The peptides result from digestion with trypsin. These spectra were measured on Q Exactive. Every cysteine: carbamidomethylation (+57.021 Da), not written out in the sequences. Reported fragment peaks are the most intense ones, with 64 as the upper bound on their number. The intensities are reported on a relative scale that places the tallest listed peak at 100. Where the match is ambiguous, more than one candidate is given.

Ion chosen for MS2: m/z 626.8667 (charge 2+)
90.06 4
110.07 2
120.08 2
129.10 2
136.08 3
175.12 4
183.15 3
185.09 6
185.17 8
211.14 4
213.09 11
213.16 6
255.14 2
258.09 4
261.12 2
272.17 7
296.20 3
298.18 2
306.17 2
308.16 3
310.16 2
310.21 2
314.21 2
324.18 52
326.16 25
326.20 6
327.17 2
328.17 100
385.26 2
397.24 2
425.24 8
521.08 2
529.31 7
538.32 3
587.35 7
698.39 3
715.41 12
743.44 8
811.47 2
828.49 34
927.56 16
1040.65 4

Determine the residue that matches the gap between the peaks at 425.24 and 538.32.
A difference of 113.08 is observed; it matches leucine or isoleucine (L/I), residue mass 113.08.

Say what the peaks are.
828.49 (y7); 927.56 (y8); 715.41 (y6); 213.09 (b2); 425.24 (b4); 272.17 (y2); 587.35 (y5); 185.09 (a2); 175.12 (y1); 1040.65 (y9); 308.16 (b3-18); 698.39 (y6-17); 538.32 (b5); 255.14 (y2-17); 397.24 (a4); 310.21 (internal-PLV); 298.18 (a3); 811.47 (y7-17); 385.26 (y3)

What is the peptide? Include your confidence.
DPLVLQTTLPR, 0.99

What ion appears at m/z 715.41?
That's y6 at m/z 715.41, in other words the last 6 residues (QTTLPR), charge 1+.

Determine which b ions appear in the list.
b2, b4 and b5.

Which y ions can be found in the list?
y1, y2, y3, y5, y6, y7, y8 and y9.

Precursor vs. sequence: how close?
By calculation the m/z is 626.8666, which means an error of +0.1 ppm.